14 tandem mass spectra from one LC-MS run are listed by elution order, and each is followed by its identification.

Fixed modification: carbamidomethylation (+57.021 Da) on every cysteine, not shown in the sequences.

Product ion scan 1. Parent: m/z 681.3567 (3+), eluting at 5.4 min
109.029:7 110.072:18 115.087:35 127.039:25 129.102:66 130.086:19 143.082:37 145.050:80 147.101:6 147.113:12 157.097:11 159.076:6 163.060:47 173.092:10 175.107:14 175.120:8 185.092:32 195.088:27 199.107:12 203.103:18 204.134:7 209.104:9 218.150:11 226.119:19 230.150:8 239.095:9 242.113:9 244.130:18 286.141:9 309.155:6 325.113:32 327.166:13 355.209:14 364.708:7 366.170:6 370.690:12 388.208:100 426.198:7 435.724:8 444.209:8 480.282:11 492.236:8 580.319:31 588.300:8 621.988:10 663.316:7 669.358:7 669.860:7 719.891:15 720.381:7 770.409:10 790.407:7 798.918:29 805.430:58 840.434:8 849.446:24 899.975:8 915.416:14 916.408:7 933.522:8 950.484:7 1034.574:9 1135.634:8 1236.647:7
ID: AATTTGTTTTTTKPQPQHAK
Chance of being right: 0.99
Competing matches: none close
Chemical formula: C85H144N26O32; Calculated mass: 2041.0440 Da; Matched intensity: 45%
What each peak is:
- y1-H2O, 129.102
- y7, 805.430
- b2, 143.082
- a2, 115.087
- y5, 580.319
- y15^2, 798.918
- y16^2, 849.446
- b3-H2O, 226.119
- y1-NH3, 130.086
- b3, 244.130
- Imm-H, 110.072
- y13^2, 719.891
- y3, 355.209
- b4-H2O, 327.166
- y1, 147.113
- y2, 218.150
- y14^2, 770.409
- y9, 1034.574
- y10, 1135.634
- y8, 933.522
- y17^2, 899.975
- y16-H2O^2, 840.434
- y12^2 iso1, 669.860
- y15-NH3^2, 790.407
- y18^2, 950.484
- y12^2, 669.358

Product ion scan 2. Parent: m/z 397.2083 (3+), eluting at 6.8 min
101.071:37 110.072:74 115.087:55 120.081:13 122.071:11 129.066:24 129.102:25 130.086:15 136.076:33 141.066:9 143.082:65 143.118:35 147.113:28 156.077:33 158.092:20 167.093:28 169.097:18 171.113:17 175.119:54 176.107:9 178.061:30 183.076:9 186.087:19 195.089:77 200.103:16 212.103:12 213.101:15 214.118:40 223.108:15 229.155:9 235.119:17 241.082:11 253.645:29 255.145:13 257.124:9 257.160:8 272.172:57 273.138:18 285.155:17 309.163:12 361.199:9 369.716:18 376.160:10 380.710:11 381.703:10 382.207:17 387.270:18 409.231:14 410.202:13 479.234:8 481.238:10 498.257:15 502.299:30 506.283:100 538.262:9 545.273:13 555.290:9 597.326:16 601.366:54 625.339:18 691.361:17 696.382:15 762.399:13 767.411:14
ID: QEGLAGQPHPR
Chance of being right: 0.99
Competing matches: none close
Chemical formula: C50H80N18O16; Calculated mass: 1188.6000 Da; Matched intensity: 33%
What each peak is:
- y4, 506.283
- Imm-H, 110.072
- y2, 272.172
- y1, 175.119
- a1, 101.071
- y4^2, 253.645
- y1-NH3, 158.092
- y6, 691.361
- y3, 409.231
- b4-H2O, 410.202
- y2-NH3, 255.145
- y7, 762.399
- y5-NH3^2, 309.163
- b2-NH3, 241.082
- b5-H2O, 481.238
- y7^2, 381.703
- internal AGQ, 257.124
- b6-H2O, 538.262

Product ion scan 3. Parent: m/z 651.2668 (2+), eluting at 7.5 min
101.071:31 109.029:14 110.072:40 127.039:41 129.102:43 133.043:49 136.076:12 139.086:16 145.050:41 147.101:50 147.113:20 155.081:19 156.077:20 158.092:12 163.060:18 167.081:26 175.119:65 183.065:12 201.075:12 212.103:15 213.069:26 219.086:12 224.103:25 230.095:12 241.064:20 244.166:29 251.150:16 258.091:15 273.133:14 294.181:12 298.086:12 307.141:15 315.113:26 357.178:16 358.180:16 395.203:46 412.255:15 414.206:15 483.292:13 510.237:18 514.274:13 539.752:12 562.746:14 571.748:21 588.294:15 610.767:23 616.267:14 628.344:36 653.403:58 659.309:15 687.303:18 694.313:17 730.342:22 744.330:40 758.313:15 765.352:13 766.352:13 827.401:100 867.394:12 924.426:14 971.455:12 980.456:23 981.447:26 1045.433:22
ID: CPGGTATM(ox)DGYR
Chance of being right: 0.99
Competing matches: none close
Chemical formula: C51H80N16O20S2; Calculated mass: 1300.5176 Da; Matched intensity: 20%
What each peak is:
- y1, 175.119
- a1, 133.043
- y3, 395.203
- b3, 315.113
- y4, 510.237
- y6-CH4SO, 694.313
- b2, 258.091
- y6, 758.313
- y7-CH4SO, 765.352
- a2, 230.095
- Imm-Y, 136.076
- y1-NH3, 158.092

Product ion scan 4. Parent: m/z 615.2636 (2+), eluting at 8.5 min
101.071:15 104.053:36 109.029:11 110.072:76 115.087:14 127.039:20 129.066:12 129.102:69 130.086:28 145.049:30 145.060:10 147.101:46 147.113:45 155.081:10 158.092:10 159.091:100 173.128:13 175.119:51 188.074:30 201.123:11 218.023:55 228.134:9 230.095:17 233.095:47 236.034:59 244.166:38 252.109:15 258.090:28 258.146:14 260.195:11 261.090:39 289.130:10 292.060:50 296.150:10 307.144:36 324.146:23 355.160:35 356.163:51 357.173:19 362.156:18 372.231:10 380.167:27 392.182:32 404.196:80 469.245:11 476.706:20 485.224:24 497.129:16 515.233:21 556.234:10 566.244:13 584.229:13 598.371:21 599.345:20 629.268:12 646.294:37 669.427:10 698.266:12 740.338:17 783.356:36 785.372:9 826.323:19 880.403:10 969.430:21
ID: MEWHNQPCK
Chance of being right: 0.99
Competing matches: none close
Chemical formula: C52H76N16O15S2; Calculated mass: 1228.5117 Da; Matched intensity: 56%
What each peak is:
- Imm-W, 159.091
- y3, 404.196
- Imm-H, 110.072
- y1-H2O, 129.102
- a2, 233.095
- y1, 147.113
- b2, 261.090
- y5, 646.294
- y2, 307.144
- y6, 783.356
- Imm-M, 104.053
- y6^2, 392.182
- y1-NH3, 130.086
- internal PC, 258.090
- internal HNQ, 380.167
- y7^2, 485.224
- internal WH, 324.146
- y4-NH3, 515.233
- y7, 969.430
- y7-NH3^2, 476.706
- b6, 826.323
- internal PC-CO, 230.095
- Imm-Q, 101.071
- internal HN, 252.109
- b4, 584.229
- internal WHNQ, 566.244
- b5, 698.266
- y5-NH3, 629.268
- y2-H2O, 289.130
- internal WH-CO, 296.150
- a4, 556.234

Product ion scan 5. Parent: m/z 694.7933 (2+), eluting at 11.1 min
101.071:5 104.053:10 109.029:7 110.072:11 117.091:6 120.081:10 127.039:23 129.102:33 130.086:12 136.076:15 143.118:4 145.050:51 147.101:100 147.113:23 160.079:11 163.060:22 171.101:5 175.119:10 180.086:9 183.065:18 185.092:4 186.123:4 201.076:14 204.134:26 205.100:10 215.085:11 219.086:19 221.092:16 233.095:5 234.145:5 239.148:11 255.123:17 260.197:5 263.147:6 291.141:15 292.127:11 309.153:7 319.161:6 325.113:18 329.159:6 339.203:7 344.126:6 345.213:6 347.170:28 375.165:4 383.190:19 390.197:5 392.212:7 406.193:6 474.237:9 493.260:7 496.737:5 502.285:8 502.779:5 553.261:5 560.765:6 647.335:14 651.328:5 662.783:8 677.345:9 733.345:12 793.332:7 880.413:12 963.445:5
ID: MTEM(ox)FSQQNEK
Chance of being right: 0.90
Competing matches: none close
Chemical formula: C56H89N15O22S2; Calculated mass: 1387.5748 Da; Matched intensity: 20%
What each peak is:
- y1-H2O, 129.102
- y1, 147.113
- y1-NH3, 130.086
- y6, 733.345
- y7, 880.413
- b2-H2O, 215.085
- Imm-M, 104.053
- Imm-F, 120.081
- a2, 205.100
- b3-H2O, 344.126
- y3, 390.197
- y8-CH4SO, 963.445
- b2, 233.095
- Imm-Q, 101.071

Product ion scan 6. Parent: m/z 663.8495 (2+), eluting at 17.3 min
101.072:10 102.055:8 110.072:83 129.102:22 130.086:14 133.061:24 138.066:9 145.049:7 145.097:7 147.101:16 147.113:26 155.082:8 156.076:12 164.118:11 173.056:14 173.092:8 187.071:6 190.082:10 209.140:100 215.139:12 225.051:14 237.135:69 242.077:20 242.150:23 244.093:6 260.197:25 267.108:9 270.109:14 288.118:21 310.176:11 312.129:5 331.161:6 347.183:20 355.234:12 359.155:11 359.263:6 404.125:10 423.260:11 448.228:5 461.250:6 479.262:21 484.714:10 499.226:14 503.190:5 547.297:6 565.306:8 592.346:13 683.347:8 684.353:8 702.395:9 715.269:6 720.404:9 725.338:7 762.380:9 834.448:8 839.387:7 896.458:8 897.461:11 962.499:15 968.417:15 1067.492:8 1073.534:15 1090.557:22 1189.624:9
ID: HVQTVCNEVLK
Chance of being right: 0.99
Competing matches: none close
Chemical formula: C56H95N17O18S; Calculated mass: 1325.6762 Da; Matched intensity: 56%
What each peak is:
- a2, 209.140
- Imm-H, 110.072
- b2, 237.135
- y1, 147.113
- y2, 260.197
- y1-H2O, 129.102
- y9, 1090.557
- b3-H2O, 347.183
- b8, 968.417
- y8, 962.499
- y9-NH3, 1073.534
- y1-NH3, 130.086
- Imm-Q, 101.072
- b8^2, 484.714
- internal CNE, 404.125
- y10, 1189.624
- y6, 762.380
- b5, 565.306
- Imm-E, 102.055
- b9, 1067.492
- b7, 839.387
- b6, 725.338
- internal NE, 244.093
- y3, 359.263
- b5-H2O, 547.297
- b4-H2O, 448.228
- internal VCNE, 503.190

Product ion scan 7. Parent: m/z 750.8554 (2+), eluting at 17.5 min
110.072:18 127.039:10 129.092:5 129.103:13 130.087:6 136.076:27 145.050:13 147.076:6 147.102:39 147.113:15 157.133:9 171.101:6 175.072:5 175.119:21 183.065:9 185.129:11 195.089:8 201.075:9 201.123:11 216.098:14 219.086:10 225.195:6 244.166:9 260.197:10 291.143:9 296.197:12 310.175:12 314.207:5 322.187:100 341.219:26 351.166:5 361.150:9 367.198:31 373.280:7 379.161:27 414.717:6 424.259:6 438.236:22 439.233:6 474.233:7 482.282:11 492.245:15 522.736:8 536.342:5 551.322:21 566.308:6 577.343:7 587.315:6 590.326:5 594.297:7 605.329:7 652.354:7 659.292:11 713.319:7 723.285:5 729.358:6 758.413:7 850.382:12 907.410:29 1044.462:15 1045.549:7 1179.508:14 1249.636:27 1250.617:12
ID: LASNAHGHFEDFR
Chance of being right: 0.99
Competing matches: none close
Chemical formula: C66H93N21O20; Calculated mass: 1499.6906 Da; Matched intensity: 32%
What each peak is:
- y2, 322.187
- y7, 907.410
- y1, 175.119
- Imm-H, 110.072
- y8, 1044.462
- b11, 1179.508
- y6, 850.382
- b2, 185.129
- a2, 157.133
- a3, 244.166
- y8^2, 522.736
- y5, 713.319
- b6, 594.297
- b5-H2O, 439.233

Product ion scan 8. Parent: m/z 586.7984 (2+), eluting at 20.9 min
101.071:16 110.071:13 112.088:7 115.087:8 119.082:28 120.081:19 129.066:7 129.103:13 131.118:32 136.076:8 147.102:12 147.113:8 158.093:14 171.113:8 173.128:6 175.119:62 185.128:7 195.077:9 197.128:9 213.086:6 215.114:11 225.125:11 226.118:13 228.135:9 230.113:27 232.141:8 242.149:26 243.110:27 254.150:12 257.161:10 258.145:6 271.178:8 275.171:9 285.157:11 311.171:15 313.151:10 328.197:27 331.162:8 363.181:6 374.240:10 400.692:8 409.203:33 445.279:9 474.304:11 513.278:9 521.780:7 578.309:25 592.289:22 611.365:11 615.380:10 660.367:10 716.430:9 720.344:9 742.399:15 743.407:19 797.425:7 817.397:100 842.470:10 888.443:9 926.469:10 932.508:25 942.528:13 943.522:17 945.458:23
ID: GGIGAPQTQMGR
Chance of being right: 0.99
Competing matches: none close
Chemical formula: C47H81N17O16S; Calculated mass: 1171.5768 Da; Matched intensity: 41%
What each peak is:
- y7, 817.397
- y1, 175.119
- y7^2, 409.203
- internal IGA, 242.149
- y9, 945.458
- y5, 592.289
- Imm-Q, 101.071
- y1-NH3, 158.093
- internal GAP, 226.118
- b4, 285.157
- y2-NH3, 215.114
- a4, 257.161
- y8, 888.443
- y6, 720.344
- b3, 228.135
- y7-NH3^2, 400.692
- y2, 232.141
- Imm-R-NH3, 112.088
- y3, 363.181

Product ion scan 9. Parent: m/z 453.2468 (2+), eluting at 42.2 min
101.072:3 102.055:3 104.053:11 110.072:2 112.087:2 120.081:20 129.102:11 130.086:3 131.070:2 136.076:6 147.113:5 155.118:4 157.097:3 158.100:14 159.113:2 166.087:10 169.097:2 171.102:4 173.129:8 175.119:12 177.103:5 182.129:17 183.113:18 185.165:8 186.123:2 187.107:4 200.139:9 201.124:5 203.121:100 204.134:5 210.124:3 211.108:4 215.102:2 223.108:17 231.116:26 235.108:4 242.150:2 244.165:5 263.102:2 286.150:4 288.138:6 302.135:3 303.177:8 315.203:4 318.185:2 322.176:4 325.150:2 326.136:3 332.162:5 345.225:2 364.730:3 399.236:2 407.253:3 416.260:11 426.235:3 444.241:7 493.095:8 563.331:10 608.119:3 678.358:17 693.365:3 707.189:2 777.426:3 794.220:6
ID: QVDFLQR
Chance of being right: 0.99
Competing matches: none close
Chemical formula: C40H64N12O12; Calculated mass: 904.4767 Da; Matched intensity: 25%
What each peak is:
- Imm-F, 120.081
- y5, 678.358
- y1, 175.119
- y3, 416.260
- y4, 563.331
- a2, 200.139
- y2, 303.177
- precursor-H2O^2, 444.241
- y2-NH3, 286.150
- b2-NH3, 211.108
- a1, 101.072
- y6, 777.426
- b3-NH3, 326.136
- b2-H2O, 210.124
- Imm-R-NH3, 112.087
- b3-H2O, 325.150
- y3-NH3, 399.236

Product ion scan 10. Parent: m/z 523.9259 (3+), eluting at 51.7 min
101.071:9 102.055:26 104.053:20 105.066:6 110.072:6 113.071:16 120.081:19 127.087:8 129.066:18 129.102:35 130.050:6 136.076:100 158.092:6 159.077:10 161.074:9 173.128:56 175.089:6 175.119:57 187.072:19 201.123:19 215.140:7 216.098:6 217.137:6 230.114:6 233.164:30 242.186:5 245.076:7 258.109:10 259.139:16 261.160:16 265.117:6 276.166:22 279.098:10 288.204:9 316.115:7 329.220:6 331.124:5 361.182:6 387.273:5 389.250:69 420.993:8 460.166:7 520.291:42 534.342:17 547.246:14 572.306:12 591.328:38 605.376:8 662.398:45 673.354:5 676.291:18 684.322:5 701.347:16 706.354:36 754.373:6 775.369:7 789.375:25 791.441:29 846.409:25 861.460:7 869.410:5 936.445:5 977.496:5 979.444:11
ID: KISQDEYDAMITR
Chance of being right: 0.99
Competing matches: none close
Chemical formula: C66H108N18O24S; Calculated mass: 1568.7505 Da; Matched intensity: 59%
What each peak is:
- Imm-Y, 136.076
- y3, 389.250
- y1, 175.119
- internal IS-CO, 173.128
- y4, 520.291
- y5, 591.328
- y6, 706.354
- Imm-E, 102.055
- y2, 276.166
- Imm-M, 104.053
- internal DA, 187.072
- internal IS, 201.123
- y2-NH3, 259.139
- b6, 701.347
- b5, 572.306
- b8, 979.444
- internal DA-CO, 159.077
- internal YD, 279.098
- Imm-Q, 101.071
- internal SQDE, 460.166
- internal IT, 215.140
- internal DE, 245.076
- y1-NH3, 158.092
- internal SQ, 216.098
- b3, 329.220
- y7, 869.410
- a6, 673.354
- internal SQD, 331.124
- b6-NH3, 684.322
- b2, 242.186
Apparently also in the isolation window: AGEEGAFVLR (2+, m/z 524.78): b2 129.066, b3 258.109, y2 288.204, y3 387.273, y4 534.342, y5 605.376, y6 662.398, y7 791.441

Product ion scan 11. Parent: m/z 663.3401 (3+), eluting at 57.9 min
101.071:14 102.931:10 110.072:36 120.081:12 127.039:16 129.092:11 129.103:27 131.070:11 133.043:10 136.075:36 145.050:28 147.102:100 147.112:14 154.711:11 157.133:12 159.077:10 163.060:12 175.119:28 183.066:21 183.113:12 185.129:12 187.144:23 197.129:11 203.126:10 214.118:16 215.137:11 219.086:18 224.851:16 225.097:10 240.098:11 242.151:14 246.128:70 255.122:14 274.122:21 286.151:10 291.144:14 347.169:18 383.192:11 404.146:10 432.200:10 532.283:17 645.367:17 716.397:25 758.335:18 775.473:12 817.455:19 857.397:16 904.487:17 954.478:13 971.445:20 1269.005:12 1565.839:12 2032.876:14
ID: KQQDEEVNLSTAIQTQR
Chance of being right: 0.99
Competing matches: none close
Chemical formula: C81H138N26O32; Calculated mass: 1986.9970 Da; Matched intensity: 22%
What each peak is:
- y1, 175.119
- y6, 716.397
- b8, 971.445
- y7, 817.455
- b6, 758.335
- y8, 904.487
- y4, 532.283
- y5, 645.367
- b7, 857.397
- Imm-Q, 101.071
- b2-H2O^2, 120.081
- y2-NH3, 286.151

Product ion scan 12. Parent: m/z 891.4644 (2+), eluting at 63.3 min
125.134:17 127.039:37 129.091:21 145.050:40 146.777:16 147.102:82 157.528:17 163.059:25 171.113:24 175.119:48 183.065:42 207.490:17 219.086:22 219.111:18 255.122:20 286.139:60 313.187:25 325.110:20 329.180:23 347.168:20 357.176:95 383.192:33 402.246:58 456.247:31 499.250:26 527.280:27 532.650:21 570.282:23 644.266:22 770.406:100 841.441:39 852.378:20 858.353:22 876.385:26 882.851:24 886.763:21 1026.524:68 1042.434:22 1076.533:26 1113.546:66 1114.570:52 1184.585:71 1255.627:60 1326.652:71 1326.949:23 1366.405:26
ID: VADAVAAASGQAPAGGAELR
Chance of being right: 0.99
Competing matches: none close
Chemical formula: C74H124N24O27; Calculated mass: 1780.9068 Da; Matched intensity: 48%
What each peak is:
- y8, 770.406
- b4, 357.176
- y13, 1184.585
- y15, 1326.652
- y11, 1026.524
- y12, 1113.546
- y14, 1255.627
- b3, 286.139
- y1, 175.119
- y9, 841.441
- b5, 456.247
- b6, 527.280
- internal AVAA, 313.187
- b2, 171.113
- a4, 329.180

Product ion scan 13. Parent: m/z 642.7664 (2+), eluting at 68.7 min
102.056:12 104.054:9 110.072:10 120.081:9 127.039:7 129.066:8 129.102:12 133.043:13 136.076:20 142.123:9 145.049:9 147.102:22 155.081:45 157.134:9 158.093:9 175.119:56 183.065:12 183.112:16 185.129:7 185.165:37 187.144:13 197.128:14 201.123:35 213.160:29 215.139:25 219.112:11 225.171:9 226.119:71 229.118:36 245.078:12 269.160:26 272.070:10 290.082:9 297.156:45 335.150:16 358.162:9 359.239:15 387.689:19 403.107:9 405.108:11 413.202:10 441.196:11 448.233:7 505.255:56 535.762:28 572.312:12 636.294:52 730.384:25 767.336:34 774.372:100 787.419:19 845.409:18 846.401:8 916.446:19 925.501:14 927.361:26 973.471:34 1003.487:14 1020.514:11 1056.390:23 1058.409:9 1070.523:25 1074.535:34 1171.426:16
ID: LDECMMGLCR
Chance of being right: 0.99
Competing matches: none close
Chemical formula: C49H85N15O17S4; Calculated mass: 1283.5131 Da; Matched intensity: 29%
What each peak is:
- y1, 175.119
- y4, 505.255
- y5, 636.294
- b2, 229.118
- a2, 201.123
- y6, 767.336
- y7, 927.361
- y9, 1171.426
- y2, 335.150
- Imm-C(cam), 133.043
- Imm-E, 102.056
- internal DEC, 405.108
- y1-NH3, 158.093
- Imm-M, 104.054
- b3, 358.162
- y3, 448.233

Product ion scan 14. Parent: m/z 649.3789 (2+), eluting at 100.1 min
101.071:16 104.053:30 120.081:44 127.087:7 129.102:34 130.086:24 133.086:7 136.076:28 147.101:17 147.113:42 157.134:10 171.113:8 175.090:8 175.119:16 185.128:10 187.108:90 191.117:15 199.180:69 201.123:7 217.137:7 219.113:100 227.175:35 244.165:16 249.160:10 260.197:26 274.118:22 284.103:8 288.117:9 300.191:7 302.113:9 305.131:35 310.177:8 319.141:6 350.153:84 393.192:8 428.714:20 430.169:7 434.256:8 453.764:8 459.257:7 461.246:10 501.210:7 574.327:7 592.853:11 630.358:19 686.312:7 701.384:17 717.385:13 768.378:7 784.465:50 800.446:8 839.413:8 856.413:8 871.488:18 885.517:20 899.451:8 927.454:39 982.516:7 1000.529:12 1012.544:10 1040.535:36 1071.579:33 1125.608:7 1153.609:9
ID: LLADTPLLTGQR
Chance of being right: 0.99
Competing matches: none close
Chemical formula: C57H100N16O18; Calculated mass: 1296.7402 Da; Matched intensity: 22%
What each peak is:
- a2, 199.180
- y7, 784.465
- b2, 227.175
- y10, 1071.579
- y8, 885.517
- y1, 175.119
- Imm-Q, 101.071
- y9, 1000.529
- y4, 461.246
- internal ADT, 288.117
- y8-H2O^2, 434.256
- y5, 574.327

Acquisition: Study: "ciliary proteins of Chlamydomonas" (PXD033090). This sample is of Chlamydomonas reinhardtii origin. Experimental condition: strain: 21gr (CC-1690, mt+); genotype: wild type; material: cilia. Proteolytic enzyme: trypsin. MS/MS on Q Exactive HF, fragmentation by HCD.